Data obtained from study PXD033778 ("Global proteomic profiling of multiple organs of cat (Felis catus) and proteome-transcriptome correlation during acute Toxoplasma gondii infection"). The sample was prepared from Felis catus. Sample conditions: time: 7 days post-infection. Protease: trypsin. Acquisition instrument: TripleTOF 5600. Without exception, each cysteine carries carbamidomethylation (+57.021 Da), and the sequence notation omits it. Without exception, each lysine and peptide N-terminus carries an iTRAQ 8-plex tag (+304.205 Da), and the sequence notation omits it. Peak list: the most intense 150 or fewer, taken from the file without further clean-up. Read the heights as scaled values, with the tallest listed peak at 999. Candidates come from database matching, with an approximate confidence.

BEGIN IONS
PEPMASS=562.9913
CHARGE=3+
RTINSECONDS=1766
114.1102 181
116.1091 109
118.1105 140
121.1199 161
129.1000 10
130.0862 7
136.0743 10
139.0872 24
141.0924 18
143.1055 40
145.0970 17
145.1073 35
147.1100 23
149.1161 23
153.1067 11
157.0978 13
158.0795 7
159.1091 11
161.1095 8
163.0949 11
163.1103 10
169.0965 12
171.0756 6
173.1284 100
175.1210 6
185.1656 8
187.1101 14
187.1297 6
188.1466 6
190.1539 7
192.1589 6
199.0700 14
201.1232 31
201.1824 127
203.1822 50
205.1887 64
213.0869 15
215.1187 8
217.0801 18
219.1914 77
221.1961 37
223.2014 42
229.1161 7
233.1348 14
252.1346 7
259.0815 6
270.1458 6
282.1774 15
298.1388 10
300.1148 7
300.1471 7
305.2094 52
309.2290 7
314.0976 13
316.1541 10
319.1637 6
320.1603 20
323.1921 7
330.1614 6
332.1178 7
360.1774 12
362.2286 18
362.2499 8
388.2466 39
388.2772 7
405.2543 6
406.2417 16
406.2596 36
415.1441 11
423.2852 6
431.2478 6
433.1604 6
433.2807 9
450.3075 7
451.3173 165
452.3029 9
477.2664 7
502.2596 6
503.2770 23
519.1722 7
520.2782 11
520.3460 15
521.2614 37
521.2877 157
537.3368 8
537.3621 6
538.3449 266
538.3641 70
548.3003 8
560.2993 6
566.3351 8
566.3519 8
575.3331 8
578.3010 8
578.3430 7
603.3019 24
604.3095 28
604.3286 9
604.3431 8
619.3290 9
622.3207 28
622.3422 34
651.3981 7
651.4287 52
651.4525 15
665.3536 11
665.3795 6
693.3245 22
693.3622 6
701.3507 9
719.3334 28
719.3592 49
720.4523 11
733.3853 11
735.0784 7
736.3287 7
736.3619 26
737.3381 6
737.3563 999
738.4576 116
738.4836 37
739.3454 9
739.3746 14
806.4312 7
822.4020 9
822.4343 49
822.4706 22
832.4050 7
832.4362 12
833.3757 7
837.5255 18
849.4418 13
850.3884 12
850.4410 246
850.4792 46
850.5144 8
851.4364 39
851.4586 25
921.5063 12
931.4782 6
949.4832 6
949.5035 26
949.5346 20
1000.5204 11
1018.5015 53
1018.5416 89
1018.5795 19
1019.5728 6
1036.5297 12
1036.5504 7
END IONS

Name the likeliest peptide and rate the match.
#1 TDTDLVSLSK [almost certain, 99%]

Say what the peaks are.
114.1102 reporter, 116.1091 reporter, 118.1105 reporter, 121.1199 reporter, 173.1284 internal-SL-CO, 199.0700 internal-DT-H2O, 201.1232 internal-SL, 217.0801 internal-DT, 229.1161 internal-DL, 305.2094 tag ion, 330.1614 internal-TDL, 406.2596 b(1), 451.3173 y(1), 503.2770 b(2)-H2O, 520.3460 y(2)-H2O, 521.2877 b(2), 538.3449 y(2), 575.3331 y(8)-NH3^2, 604.3286 b(3)-H2O, 622.3422 b(3), 651.4287 y(3), 719.3592 b(4)-H2O, 720.4523 y(4)-H2O, 737.3563 b(4), 738.4576 y(4), 832.4362 b(5)-H2O, 837.5255 y(5), 850.4410 b(5), 921.5063 a(6), 931.4782 b(6)-H2O, 949.5035 b(6), 1018.5416 b(7)-H2O, 1036.5297 b(7)